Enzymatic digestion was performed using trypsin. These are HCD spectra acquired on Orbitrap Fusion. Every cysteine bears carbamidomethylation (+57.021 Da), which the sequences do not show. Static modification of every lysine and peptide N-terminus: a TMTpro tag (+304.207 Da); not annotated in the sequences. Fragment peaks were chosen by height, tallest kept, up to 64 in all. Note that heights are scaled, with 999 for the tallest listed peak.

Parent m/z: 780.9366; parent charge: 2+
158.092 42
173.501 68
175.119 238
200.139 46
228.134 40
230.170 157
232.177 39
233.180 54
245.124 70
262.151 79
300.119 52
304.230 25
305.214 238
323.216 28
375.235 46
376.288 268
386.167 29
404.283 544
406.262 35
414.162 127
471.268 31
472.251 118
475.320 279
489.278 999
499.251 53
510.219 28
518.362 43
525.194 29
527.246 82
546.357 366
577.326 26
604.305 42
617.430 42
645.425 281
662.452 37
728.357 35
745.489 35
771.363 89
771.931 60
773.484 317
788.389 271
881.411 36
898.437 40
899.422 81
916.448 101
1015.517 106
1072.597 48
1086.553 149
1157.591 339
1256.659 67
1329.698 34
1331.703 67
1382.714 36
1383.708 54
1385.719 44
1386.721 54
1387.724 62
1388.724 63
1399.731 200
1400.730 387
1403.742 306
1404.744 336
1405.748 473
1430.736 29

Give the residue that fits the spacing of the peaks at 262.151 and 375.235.
The step is 113.084; leucine or isoleucine (L/I) has residue mass 113.084 and matches it.

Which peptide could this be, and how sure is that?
{"VAAVQPSDNISR": 0.99}

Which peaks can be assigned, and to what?
y1 (175.119), y2 (262.151), y3 (375.235), y4 (489.278), y5 (604.305), y7 (788.389), y8 (916.448), y9 (1015.517), y10 (1086.553), y11 (1157.591), b1 (404.283), b2 (475.320), b3 (546.357), b4 (645.425), b5 (773.484), b8 (1072.597), y1-NH3 (158.092), y2-NH3 (245.124), y4-H2O (471.268), y4-NH3 (472.251), y7-NH3 (771.363), y8-H2O (898.437), y8-NH3 (899.422), a1 (376.288), a3 (518.362), a4 (617.430), a5 (745.489), precursor-H2O^2+ (771.931), int VQ-CO (200.139), int VQ (228.134), int PSD (300.119), int PSDN (414.162), int PSDNI (527.246), intact tag (305.214)

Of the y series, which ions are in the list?
y1, y2, y3, y4, y5, y7, y8, y9, y10 and y11.